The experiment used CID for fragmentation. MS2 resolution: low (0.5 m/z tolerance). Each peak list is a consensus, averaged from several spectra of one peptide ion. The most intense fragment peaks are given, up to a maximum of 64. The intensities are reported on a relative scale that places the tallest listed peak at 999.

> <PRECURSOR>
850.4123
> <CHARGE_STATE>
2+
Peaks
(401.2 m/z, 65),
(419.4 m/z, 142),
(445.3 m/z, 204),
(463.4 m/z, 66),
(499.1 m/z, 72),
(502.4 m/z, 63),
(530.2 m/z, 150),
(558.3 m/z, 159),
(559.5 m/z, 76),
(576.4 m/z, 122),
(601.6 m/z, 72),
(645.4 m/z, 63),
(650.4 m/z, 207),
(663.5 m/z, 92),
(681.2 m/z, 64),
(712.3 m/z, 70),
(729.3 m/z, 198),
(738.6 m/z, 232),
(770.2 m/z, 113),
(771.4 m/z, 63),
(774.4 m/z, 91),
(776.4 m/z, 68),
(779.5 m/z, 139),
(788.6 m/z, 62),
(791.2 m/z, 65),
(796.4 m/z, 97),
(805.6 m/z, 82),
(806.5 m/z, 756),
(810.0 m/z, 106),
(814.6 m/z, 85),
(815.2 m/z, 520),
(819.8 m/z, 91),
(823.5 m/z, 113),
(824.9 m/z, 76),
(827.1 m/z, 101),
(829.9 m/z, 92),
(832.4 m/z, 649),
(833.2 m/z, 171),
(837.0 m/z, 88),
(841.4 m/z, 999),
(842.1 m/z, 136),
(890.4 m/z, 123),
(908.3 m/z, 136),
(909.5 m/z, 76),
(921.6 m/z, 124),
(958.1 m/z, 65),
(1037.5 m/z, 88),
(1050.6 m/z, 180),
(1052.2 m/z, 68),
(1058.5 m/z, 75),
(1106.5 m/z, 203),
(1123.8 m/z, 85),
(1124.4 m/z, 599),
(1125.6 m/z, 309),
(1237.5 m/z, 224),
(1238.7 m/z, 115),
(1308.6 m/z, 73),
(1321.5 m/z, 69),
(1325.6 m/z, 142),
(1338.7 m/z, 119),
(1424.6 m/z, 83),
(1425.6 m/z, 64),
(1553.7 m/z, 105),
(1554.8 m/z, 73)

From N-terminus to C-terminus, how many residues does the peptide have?
It has 14 residues.

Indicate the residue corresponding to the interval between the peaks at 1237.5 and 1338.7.
The spacing comes out at 101.2. That corresponds to threonine (T), residue mass 101.0.

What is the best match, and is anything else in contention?
E[Glu->pyro-Glu]IHTLSEEEFQVEK, firm

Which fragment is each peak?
{"650.4": "y5", "779.5": "y6 +E", "908.3": "y7 +E", "1037.5": "y8 +E", "1124.4": "y9 +S", "1237.5": "y10 +L", "1338.7": "y11 +T", "738.6": "y12^2 +H", "463.4": "b4", "576.4": "b5 +L", "663.5": "b6 +S", "921.6": "b8 +EE", "1050.6": "b9 +E", "1325.6": "b11 +FQ", "1424.6": "b12 +V", "1553.7": "b13 +E", "890.4": "y7-H2O", "1106.5": "y9-H2O", "445.3": "b4-H2O", "558.3": "b5-H2O", "645.4": "b6-H2O", "774.4": "b7-H2O", "1308.6": "b11-NH3", "841.4": "precursor-H2O^2", "1125.6": "y9 13C", "1238.7": "y10 13C", "1425.6": "b12 13C", "1554.8": "b13 13C"}